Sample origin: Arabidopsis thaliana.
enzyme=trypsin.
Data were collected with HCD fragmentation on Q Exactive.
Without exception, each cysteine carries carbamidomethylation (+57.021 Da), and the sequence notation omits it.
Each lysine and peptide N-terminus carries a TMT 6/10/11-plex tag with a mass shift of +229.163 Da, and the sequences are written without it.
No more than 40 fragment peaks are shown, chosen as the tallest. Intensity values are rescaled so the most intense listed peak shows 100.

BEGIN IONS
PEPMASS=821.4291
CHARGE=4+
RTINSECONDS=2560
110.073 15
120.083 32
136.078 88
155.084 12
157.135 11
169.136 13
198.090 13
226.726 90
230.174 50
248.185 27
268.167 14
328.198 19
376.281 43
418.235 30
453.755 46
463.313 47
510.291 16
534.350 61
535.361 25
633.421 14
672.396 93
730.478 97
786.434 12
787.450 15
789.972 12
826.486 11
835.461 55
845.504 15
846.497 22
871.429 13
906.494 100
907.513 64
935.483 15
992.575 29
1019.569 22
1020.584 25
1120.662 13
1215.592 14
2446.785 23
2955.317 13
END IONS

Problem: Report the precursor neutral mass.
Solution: It is 3281.687 Da, since (m/z − 1.00728) × 4 gives that value.

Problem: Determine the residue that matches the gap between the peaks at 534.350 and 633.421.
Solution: Subtraction gives 99.071, which matches the residue mass of valine (V) (99.068).

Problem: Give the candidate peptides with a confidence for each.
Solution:
1. NISQYAIM(ox)AIGM(ox)QVEDHQFDPVASK (very high)

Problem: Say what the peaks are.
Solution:
mz,ion
110.073,imm(H)
120.083,imm(F)
136.078,imm(Y)
230.174,intact tag
268.167,internal PVA
376.281,y1
463.313,y2
534.350,y3
535.361,y3 13C
633.421,y4
672.396,b4
730.478,y5
835.461,b5
845.504,y6
906.494,b6
992.575,y7